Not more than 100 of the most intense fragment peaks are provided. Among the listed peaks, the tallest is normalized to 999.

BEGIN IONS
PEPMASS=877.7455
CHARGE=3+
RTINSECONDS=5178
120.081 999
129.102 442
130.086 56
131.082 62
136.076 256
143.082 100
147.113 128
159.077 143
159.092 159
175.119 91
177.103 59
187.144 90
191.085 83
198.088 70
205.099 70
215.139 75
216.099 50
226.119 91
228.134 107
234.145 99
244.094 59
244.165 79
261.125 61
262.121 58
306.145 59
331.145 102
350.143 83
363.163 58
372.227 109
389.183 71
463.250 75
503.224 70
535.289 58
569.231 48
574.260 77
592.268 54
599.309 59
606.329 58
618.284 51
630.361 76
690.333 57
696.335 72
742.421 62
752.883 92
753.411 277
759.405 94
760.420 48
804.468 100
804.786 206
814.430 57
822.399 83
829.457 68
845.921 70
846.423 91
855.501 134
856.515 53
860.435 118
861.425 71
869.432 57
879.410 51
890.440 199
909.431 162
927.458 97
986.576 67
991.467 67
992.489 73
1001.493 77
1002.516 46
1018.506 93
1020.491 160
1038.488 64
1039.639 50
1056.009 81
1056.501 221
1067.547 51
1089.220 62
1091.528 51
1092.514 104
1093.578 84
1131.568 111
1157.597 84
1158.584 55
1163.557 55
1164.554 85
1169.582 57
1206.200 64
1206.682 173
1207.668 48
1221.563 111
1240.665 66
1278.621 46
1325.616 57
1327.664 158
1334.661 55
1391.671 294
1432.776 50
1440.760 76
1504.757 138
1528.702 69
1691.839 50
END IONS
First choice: TGFGSAAGEYWLGLETMHLM(+15.99)TQSK
Confidence: fairly confident
Mods: oxidation on M20; Monoisotopic mass: 2630.2145 Da; Precursor mass error: +0.1 ppm; Intensity explained: 47%; Cleavages seen: 18 of 23; Observed mass: 2630.215 Da; Order not shown by the fragments: T1-G2, G8-E9, H18-M20, T21-Q22
Ion assignments: {"120.081": "immonium F", "129.102": "y(1)-H2O", "130.086": "y(1)-NH3", "131.082": "a(2)", "136.076": "immonium Y", "147.113": "y(1)", "159.077": "b(2)", "159.092": "immonium W", "198.088": "internal GSA-H2O", "216.099": "internal GSA", "234.145": "y(2)", "262.121": "internal GFG", "306.145": "b(3)", "363.163": "b(4)", "463.250": "y(4)", "503.224": "b(6)-H2O", "574.260": "b(7)-H2O", "592.268": "b(7)", "696.335": "y(12)(2+)", "752.883": "y(13)(2+)", "845.921": "y(14)(2+)", "846.423": "y(14)(2+) 13C", "860.435": "y(7)", "927.458": "y(15)(2+)", "991.467": "y(8)", "1020.491": "y(17)(2+)", "1056.009": "y(18)(2+)", "1091.528": "y(19)(2+)", "1092.514": "y(9)", "1163.557": "y(21)(2+)", "1221.563": "y(10)", "1327.664": "y(12)-CH4SO", "1334.661": "y(11)", "1391.671": "y(12)", "1440.760": "y(13)-CH4SO", "1504.757": "y(13)"}

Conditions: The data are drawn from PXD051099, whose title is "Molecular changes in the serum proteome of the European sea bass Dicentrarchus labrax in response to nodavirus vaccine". Sample: Dicentrarchus labrax. Serum proteins run briefly into SDS-PAGE, excised as a single band, trypsin digested; peptides separated by reverse-phase nanoLC (Vanquish Neo) and analysed label-free on an Orbitrap Exploris 480. Conditions of this sample: material: blood serum. The protease here was trypsin. Source instrument: Orbitrap Exploris 480.